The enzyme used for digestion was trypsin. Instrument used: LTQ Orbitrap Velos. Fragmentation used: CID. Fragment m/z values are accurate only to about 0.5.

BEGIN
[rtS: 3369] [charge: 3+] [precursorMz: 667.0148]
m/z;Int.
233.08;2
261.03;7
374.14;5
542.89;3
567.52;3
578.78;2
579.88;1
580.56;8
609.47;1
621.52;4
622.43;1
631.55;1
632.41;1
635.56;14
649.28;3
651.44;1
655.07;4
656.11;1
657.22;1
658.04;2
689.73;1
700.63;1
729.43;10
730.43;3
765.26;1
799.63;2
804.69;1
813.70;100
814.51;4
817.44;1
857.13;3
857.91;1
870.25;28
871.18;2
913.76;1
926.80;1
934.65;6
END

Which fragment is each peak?
813.70 → y15(2+)
542.89 → y15(3+)
580.56 → y16(3+) +I
934.65 → y17(2+) +E
261.03 → b2 +ME
374.14 → b3 +I
233.08 → a2
870.25 → y16(2+) or b16(2+)

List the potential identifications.
MEIPEGSNLVLGQSHFIK
Certainty: 0.98
Other possibilities: none

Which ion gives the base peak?
For m/z 813.70, the assignment is y15(2+): the last 15 residues (PEGSNLVLGQSHFIK), charge 2+.

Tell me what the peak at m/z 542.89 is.
m/z 542.89 is identified as y15(3+), representing the last 15 residues (PEGSNLVLGQSHFIK), charge 3+.

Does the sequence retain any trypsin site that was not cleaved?
No, none.